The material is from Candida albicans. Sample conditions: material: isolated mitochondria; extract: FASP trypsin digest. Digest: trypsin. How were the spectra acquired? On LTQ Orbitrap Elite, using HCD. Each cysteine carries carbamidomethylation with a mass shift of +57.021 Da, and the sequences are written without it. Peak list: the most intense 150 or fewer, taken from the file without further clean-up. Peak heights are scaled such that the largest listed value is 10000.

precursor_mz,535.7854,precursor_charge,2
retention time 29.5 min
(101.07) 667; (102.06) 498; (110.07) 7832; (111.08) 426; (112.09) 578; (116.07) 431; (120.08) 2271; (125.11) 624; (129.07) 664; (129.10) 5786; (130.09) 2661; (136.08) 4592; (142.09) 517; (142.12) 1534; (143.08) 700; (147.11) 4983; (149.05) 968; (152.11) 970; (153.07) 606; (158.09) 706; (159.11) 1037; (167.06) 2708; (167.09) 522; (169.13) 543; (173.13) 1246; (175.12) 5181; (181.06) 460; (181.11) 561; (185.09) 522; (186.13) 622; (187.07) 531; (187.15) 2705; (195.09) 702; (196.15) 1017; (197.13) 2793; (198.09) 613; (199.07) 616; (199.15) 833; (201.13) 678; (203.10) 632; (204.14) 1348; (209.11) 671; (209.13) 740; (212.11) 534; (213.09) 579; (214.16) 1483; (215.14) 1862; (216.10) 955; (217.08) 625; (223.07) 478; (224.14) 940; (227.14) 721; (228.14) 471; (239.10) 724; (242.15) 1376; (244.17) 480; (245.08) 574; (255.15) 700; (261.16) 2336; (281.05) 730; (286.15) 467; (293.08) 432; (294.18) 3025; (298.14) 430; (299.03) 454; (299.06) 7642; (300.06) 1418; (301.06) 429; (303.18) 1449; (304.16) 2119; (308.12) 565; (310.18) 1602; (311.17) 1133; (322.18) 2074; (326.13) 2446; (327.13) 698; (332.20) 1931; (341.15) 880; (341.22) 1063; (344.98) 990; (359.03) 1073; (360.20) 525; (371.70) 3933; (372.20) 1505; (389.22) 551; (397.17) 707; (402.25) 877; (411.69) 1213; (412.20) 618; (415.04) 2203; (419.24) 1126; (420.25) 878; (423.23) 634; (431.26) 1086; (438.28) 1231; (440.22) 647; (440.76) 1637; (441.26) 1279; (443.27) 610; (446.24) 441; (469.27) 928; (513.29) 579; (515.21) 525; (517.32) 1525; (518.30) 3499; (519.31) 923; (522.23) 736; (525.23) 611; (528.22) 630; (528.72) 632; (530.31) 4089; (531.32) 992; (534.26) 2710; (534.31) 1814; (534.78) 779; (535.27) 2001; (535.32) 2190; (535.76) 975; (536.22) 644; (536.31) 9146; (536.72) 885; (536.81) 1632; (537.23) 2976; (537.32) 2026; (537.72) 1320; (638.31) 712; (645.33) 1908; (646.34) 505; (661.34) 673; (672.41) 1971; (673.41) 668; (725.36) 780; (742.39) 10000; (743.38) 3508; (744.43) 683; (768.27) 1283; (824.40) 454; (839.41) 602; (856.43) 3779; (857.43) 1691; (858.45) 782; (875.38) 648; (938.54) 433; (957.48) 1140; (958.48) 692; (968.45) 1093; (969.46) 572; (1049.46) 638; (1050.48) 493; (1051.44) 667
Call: LTNPDQVQR
Probability: 0.99
Close rivals: n/a
Formula: C44H75N15O16
Bond coverage: 8 of 8
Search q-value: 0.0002
Protein: NAD-dependent epimerase/dehydratase domain-containing protein (CAALFM_C301610WA, A0A1D8PJA6)
Species: Candida albicans
Residues the ladder does not order: none
Peaks accounted for:
101.07  immonium Q
112.09  immonium R-17
158.09  y1-17
175.12  y1
187.15  a2
197.13  b2-18
215.14  b2
286.15  y2-17
303.18  y2
311.17  b3-18
327.13  internal NPD
341.15  internal PDQ
371.70  y6(2+)
372.20  y6(2+)+i
402.25  y3
440.22  internal PDQV
513.29  y4-17
530.31  y4
645.33  y5
646.34  y5+i
725.36  y6-17
742.39  y6
839.41  y7-17
856.43  y7
857.43  y7+i
957.48  y8
958.48  y8+i